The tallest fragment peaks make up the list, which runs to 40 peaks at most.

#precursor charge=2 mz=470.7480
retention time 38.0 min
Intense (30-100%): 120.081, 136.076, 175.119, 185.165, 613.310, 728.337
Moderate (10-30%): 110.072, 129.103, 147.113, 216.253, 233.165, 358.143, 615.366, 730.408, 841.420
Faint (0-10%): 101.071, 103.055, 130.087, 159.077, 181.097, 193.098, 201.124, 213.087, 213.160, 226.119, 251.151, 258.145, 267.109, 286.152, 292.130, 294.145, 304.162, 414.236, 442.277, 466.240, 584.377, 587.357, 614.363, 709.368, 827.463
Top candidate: VLDFYQR
Confidence in the match: 99%
Modified residues: none; Calculated monoisotopic mass: 939.4814 Da; Mass error: +0.0 ppm; Share of listed intensity explained: 58%; Backbone bonds with an ion: 5 of 6
Identified fragments: imm F 120.081, y5 728.337, imm Y 136.076, a2 185.165, y1 175.119, y4 613.310, y6 841.420, internal YQ 292.130, y3 466.240, b2 213.160, y2-17 286.152, imm Q 101.071

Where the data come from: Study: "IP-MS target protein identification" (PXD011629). Antibody cross-linked to CNBr-activated Sepharose 4B, pull-down from membrane or nuclear extracts; target band excised from Coomassie-stained SDS-PAGE, in-gel digested; LC-MS/MS on Q Exactive or LTQ Orbitrap Velos. Recorded for this sample: material: SDS-PAGE gel band of immunoprecipitate; treatment: immunoprecipitation with monoclonal antibody; extract: antibody pull-down, in-gel digest. Protease used: trypsin. The method of fragmentation was HCD.